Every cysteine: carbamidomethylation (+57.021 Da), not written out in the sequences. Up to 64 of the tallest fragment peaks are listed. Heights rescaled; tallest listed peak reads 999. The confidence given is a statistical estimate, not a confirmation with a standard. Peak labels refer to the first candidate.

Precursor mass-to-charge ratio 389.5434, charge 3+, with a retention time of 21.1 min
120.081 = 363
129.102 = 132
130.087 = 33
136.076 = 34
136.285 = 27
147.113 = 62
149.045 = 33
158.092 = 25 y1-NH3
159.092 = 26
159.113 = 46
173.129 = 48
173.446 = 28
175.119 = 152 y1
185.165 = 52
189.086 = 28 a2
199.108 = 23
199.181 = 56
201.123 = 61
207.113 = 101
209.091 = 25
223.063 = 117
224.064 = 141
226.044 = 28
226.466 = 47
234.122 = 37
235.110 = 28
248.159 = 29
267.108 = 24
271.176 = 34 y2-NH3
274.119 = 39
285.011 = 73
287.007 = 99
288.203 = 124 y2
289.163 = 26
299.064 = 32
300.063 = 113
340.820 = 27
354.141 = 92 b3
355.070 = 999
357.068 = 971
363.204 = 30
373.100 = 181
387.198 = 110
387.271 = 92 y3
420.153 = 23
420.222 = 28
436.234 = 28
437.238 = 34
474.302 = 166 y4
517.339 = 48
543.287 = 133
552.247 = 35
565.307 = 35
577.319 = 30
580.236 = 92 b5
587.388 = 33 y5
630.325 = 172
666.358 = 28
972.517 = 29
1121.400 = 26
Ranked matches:
  SEHPELSVIR, strong, 90%
Formula: C50H83N15O17; Intensity explained: 14%; Bond coverage: 6 of 9; Stretches of unproven order: S1-H3, P4-E5

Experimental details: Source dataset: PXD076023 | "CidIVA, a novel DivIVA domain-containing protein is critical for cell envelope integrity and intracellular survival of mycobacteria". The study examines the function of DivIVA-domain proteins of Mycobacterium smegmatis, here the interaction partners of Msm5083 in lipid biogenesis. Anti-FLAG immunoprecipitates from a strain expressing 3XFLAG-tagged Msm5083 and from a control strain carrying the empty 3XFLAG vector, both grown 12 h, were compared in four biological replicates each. Sample conditions: organism: Mycobacterium smegmatis; material: cell lysate immunoprecipitate; treatment: anti-FLAG pull-down; time: 12 h growth. Proteolytic enzyme: trypsin. Acquisition: HCD on orbitrap.